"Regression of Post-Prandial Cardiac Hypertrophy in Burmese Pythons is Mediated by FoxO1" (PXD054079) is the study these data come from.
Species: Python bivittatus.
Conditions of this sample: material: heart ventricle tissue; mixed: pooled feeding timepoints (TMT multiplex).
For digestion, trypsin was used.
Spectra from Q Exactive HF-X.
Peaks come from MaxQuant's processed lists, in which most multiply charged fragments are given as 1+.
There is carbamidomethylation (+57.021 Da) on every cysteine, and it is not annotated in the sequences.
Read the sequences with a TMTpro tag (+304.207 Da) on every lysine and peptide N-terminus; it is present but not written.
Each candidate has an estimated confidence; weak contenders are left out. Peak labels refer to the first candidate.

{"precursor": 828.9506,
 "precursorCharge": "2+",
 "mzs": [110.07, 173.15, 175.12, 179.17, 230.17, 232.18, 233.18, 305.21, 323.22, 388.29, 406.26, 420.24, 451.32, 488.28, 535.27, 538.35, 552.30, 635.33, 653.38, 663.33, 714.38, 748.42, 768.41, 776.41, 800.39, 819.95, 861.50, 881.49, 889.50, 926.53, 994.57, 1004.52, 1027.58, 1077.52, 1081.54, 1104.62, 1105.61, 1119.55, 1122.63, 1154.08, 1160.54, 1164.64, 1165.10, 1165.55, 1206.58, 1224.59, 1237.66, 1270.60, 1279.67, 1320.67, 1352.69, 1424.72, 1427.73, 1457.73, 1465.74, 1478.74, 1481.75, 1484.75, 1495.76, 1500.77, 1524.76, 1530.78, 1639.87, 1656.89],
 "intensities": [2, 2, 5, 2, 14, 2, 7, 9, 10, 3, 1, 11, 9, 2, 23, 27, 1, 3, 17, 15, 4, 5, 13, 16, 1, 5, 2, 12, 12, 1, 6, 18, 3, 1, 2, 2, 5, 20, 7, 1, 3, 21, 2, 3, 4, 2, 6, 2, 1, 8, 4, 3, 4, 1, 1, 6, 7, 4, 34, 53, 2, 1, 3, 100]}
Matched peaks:
* 305.21 = cleaved tag
* 420.24 = b1
* 451.32 = y1
* 535.27 = b2
* 538.35 = y2
* 635.33 = a3
* 653.38 = y3
* 663.33 = b3
* 748.42 = a4
* 768.41 = y4
* 776.41 = b4
* 819.95 = prec-H2O(2+)
* 861.50 = a5
* 881.49 = y5
* 889.50 = b5
* 994.57 = y6
* 1004.52 = b6
* 1104.62 = y7-H2O
* 1105.61 = y7-NH3
* 1119.55 = b7
* 1122.63 = y7
* 1206.58 = b8
* 1237.66 = y8
* 1656.89 = prec
Top hit: DDQLLDDSK (confident)
Mods: only the fixed ones
Theoretical neutral mass: 1655.8863 Da
Precursor mass error: +0.2 ppm
Bonds covered: 8 of 8
Protein's organism: Python bivittatus
Observed mass: 1655.887 Da
Residues the ladder does not order: none